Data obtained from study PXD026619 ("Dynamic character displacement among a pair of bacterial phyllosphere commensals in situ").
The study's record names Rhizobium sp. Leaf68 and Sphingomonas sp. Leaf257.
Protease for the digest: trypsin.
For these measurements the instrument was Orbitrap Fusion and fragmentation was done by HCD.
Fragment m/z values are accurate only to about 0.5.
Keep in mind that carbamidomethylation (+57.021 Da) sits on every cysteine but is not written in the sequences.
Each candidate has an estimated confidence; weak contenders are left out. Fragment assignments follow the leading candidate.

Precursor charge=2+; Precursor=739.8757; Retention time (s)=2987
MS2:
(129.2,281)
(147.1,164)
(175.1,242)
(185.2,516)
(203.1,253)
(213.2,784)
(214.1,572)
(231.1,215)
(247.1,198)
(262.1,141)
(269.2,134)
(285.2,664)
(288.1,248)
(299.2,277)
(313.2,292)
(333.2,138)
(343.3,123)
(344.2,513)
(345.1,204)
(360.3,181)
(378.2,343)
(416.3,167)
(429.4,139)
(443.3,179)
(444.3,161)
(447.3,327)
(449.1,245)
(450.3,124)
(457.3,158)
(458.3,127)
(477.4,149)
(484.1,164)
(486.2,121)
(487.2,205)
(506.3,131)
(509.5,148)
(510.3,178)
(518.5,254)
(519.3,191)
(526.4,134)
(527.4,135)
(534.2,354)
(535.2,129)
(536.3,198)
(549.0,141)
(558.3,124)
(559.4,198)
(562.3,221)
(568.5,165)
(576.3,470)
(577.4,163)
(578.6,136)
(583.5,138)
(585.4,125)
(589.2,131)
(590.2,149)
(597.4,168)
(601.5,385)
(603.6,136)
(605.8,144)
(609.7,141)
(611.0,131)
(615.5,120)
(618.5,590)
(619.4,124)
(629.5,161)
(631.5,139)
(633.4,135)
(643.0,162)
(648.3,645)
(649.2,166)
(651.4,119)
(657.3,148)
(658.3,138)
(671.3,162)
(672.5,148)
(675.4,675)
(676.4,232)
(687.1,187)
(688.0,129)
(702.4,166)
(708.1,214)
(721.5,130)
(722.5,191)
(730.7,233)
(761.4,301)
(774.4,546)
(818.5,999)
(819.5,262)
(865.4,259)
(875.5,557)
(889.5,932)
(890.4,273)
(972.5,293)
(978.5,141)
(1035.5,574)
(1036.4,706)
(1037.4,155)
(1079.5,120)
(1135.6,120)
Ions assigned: y1 = 175.1, a2 = 185.2, b2 = 213.2, b3 = 344.2, y3 = 360.3, b4 = 443.3, y4 = 447.3, y5 = 534.2, y5 M+1 = 535.2, a5 = 562.3, y11 2+ = 568.5, b5 = 590.2, y6 = 648.3, y6 M+1 = 649.2, y7 = 761.4, y8 = 818.5, y8 M+1 = 819.5, y9 = 889.5, y9 M+1 = 890.4, y10 = 1036.4, y10 M+1 = 1037.4, y11 = 1135.6
Best candidate: LVMVM(+15.99)AGLNSSNAR, probability 99%
Modified residues: oxidation on M5; Theoretical neutral mass: 1477.7381 Da; Intensity explained: 33%; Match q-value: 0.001; Protein: serine-type D-Ala-D-Ala carboxypeptidase (N4G62_01720, A0ABU5LLD7); Location: 256-269; Precursor neutral mass: 1477.737 Da; Order taken from the database: L1-V2, N12-A13